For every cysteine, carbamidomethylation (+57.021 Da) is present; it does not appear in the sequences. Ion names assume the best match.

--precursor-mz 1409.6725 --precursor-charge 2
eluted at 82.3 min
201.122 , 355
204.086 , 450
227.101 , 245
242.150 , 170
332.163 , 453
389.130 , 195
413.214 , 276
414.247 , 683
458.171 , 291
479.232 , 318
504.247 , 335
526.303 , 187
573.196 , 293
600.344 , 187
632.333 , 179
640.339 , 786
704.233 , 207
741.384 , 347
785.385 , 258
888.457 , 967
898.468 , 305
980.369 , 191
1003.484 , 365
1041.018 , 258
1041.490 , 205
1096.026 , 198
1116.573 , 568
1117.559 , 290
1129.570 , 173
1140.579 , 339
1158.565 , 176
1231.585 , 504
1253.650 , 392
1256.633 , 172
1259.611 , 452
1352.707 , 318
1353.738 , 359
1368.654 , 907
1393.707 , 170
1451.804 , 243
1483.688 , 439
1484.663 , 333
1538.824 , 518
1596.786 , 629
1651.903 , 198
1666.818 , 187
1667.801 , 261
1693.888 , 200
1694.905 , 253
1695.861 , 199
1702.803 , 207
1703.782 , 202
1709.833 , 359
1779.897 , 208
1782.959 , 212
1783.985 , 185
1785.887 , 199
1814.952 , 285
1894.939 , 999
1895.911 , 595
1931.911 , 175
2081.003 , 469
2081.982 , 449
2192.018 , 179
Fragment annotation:
ion	m/z
y4	414.247
y6 +PE	640.339
y7 +T	741.384
y8 +F	888.457
y9 +D	1003.484
y10 +L	1116.573
y11 +D	1231.585
y12 +H	1368.654
y13 +D	1483.688
y14 +L	1596.786
y15 +L	1709.833
y17 +GQ	1894.939
y18 +W	2081.003
y18(2+)	1041.018
b2 +SL	201.122
b3 +M	332.163
b4 +F	479.232
b14	1702.803
y19-NH3	2192.018
y19-H2O(2+)	1096.026
b13-H2O(2+)	785.385
int PE	227.101
int QL	242.150
Candidate sequences:
  SLMFMQWGQLLDHDLDFTPEPAAR 0.99
Elemental formula: C127H188N32O37S2; Backbone bonds with an ion: 16 of 23; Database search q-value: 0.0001; Protein: Myeloperoxidase (MPO, P05164); Taxon: Homo sapiens; Observed mass: 2817.330 Da; Order taken from the database: S1-L2, M5-Q6, G8-Q9, P19-E20, P21-R24

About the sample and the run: Sample: Homo sapiens. Experimental condition: material: saliva. Protease used: trypsin. MS2 spectra: HCD, acquired on Q Exactive.